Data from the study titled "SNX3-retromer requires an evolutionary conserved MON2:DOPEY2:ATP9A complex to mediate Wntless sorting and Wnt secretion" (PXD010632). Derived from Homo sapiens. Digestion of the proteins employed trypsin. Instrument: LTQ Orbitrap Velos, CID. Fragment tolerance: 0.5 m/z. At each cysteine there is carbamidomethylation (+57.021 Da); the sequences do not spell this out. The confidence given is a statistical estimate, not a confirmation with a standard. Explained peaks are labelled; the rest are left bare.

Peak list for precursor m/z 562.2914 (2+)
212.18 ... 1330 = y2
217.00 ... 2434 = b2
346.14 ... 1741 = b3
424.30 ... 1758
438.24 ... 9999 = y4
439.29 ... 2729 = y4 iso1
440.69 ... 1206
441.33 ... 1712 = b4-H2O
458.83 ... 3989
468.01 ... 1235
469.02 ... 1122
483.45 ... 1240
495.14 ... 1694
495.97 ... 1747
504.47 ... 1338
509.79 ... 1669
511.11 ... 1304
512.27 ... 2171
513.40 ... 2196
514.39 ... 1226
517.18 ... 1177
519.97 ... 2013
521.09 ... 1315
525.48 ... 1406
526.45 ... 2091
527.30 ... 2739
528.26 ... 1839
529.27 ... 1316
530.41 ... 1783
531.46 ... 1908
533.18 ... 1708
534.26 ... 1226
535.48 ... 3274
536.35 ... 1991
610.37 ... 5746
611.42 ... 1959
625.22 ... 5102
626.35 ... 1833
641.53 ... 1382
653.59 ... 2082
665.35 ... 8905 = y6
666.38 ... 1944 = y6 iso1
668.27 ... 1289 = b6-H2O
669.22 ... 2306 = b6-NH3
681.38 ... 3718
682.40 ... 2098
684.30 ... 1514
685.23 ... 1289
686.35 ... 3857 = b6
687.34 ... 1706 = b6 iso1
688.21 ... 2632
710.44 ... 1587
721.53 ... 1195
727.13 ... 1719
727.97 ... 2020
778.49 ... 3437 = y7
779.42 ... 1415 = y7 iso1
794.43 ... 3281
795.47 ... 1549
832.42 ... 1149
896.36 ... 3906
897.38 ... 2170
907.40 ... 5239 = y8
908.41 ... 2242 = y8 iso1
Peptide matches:
1. SEELNLPEGK[Label:13C(6)15N(2)] | 0.98
Chemical formula: C41[13C]6H78N10[15N]2O19; Error: +3.0 ppm; Bonds covered: 5 of 9; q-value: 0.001; Protein: Unconventional myosin-XVIIIa (MYO18A, Q92614); Position in protein: 368-377; Protein's organism: Homo sapiens; Precursor neutral mass: 1122.568 Da; Residues the ladder does not order: S1-E2, N5-L6, P7-E8, G9-K10